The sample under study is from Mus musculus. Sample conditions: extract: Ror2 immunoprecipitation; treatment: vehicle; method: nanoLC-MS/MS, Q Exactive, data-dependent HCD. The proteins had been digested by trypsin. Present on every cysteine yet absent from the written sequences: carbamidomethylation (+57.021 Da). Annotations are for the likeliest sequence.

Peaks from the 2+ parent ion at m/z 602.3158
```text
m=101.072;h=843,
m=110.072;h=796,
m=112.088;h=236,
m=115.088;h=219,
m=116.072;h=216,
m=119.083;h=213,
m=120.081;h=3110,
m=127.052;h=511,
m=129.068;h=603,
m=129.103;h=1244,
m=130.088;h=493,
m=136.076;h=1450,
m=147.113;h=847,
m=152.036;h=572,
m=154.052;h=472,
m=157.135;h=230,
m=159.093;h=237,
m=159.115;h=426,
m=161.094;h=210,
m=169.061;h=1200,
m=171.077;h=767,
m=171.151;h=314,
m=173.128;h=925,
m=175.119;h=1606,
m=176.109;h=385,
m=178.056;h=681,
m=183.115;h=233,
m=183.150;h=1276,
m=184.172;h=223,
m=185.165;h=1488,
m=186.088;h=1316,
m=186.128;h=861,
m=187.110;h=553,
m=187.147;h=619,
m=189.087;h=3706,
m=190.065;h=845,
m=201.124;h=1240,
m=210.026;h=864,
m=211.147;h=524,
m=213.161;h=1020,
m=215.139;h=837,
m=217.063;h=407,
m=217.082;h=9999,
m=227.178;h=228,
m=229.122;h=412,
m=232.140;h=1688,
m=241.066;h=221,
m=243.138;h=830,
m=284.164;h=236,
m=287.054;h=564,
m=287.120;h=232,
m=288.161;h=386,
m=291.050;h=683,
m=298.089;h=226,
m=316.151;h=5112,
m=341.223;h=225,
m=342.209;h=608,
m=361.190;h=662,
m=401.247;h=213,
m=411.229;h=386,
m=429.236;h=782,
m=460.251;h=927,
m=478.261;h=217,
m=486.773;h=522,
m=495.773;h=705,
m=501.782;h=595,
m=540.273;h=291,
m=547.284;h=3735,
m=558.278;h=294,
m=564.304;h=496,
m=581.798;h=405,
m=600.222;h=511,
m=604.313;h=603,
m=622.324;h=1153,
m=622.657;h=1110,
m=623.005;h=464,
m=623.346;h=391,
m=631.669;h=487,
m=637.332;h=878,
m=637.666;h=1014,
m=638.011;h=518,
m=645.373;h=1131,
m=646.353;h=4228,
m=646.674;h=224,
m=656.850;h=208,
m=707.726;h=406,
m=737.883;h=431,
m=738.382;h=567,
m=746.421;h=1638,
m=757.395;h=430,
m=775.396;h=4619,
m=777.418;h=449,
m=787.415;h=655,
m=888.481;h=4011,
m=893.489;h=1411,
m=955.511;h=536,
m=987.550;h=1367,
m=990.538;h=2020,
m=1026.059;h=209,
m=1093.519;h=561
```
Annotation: y1 175.12 | y2 232.14 | y4 460.25 | y5 547.28 | y6 646.35 | y7 775.40 | y8 888.48 | y9 987.55 | b2 217.08 | b3 316.15 | b4 429.24 | b5 558.28 | b4-H2O 411.23 | b5-H2O 540.27 | a2 189.09 | internal-VS-CO 159.12 | internal-VL-CO 185.17 | internal-VS 187.11 | internal-VL 213.16 | imm R-NH3 112.09
Assignment: SEVLEVSVEGR
How sure: almost certain
PTMs: none; Precursor error: +2.3 ppm; Matched intensity: 47%; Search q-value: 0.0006; Order not shown by the fragments: S1-E2, V8-E9